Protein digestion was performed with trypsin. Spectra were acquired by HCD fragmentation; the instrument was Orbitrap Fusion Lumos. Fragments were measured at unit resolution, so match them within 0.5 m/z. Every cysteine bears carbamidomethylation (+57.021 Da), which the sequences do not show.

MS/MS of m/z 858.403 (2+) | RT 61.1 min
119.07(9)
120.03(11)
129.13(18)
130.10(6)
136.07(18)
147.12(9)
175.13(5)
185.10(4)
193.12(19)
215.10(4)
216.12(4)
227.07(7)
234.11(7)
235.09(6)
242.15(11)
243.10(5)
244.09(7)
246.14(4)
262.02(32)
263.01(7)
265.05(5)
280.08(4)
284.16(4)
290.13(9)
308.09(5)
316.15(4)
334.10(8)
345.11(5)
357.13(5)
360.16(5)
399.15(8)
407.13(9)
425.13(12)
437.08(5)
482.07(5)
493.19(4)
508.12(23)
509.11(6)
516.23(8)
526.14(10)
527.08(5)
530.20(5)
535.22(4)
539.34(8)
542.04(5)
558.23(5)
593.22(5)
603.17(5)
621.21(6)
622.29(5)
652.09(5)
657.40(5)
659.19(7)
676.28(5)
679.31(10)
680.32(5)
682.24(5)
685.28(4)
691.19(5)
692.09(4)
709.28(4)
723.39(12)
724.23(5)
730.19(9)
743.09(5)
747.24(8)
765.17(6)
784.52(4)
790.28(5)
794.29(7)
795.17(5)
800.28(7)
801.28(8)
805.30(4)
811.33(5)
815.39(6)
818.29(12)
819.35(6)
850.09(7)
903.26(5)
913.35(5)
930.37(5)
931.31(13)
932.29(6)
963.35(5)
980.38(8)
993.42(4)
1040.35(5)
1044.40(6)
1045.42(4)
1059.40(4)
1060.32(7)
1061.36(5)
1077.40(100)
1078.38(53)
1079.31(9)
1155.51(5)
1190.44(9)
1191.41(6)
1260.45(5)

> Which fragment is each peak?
{"y(1)": 147.12, "y(5)": 516.23, "y(6)": 679.31, "y(7)": 794.29, "y(9)": 980.38, "y(10)": 1077.40, "y(11)": 1190.44, "b(2)": 262.02, "b(3)": 425.13, "b(4)": 526.14, "y(1)-H2O": 129.13, "y(2)-H2O": 242.15, "y(9)-NH3": 963.35, "y(10)-H2O": 1059.40, "b(2)-H2O": 244.09, "b(3)-H2O": 407.13, "b(4)-H2O": 508.12, "b(5)-H2O": 621.21, "a(2)": 234.11, "immonium Y": 136.07, "b(4)-H2O M+1": 509.11, "b(4) M+1": 527.08, "y(6) M+1": 680.32, "y(7) M+1": 795.17, "y(10) M+1": 1078.38, "y(11) M+1": 1191.41}

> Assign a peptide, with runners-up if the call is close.
#1 TCYTLPGEDYNAALK, probability 99%

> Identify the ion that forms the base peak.
That peak, m/z 1077.40, is y(10): the last 10 residues (PGEDYNAALK), charge 1+.

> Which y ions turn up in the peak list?
y1, y5, y6, y7, y9, y10 and y11.

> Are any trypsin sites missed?
Zero missed sites.

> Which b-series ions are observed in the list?
b2, b3 and b4.